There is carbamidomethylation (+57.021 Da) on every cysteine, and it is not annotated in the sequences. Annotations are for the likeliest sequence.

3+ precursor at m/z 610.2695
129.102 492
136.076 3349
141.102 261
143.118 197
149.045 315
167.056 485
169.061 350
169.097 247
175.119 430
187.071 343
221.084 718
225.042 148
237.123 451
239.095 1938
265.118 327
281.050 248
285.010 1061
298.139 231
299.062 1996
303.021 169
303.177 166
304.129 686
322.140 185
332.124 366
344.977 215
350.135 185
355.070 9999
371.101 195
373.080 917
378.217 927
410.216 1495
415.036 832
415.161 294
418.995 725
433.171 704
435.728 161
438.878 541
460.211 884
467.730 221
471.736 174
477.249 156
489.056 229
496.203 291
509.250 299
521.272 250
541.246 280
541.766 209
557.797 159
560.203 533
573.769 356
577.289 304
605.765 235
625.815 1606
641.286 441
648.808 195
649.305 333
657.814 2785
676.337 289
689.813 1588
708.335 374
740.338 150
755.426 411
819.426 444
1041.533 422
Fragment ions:
136.076,imm. Y
169.061,b2-H2O
175.119,y1
187.071,b2
298.139,internal PAE
322.140,a3
332.124,b3-H2O
350.135,b3
378.217,y6-CH4SO++
410.216,y6++
433.171,b4-H2O
435.728,y7-CH4SO++
467.730,y7++
509.250,y8-CH4SO++
541.246,y8++
560.203,internal PAEM[+15.9949]D
573.769,y9-CH4SO++
605.765,y9++
641.286,y10++
657.814,y11-CH4SO++
689.813,y11++
708.335,y12-CH4SO++
740.338,y12++
755.426,y6-CH4SO
819.426,y6
Best match: EGYTPAEM[+15.9949]DQVM[+15.9949]NRR
Probability: 0.99
Other possibilities: -
Molecular formula: C73H117N23O28S2
Calculated mass: 1827.7880 Da
Residues the ladder does not order: E1-G2, Q10-R14

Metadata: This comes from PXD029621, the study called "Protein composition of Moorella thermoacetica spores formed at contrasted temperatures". Derived from Moorella thermoacetica ATCC 39073. Sample conditions: strain: ATCC 39073; material: spores; treatment: sporulation at 55 °C; medium: meat liver agar; extract: total spore protein extract. Cleaved with trypsin. Precursors were fragmented using HCD; instrument: Exactive Plus.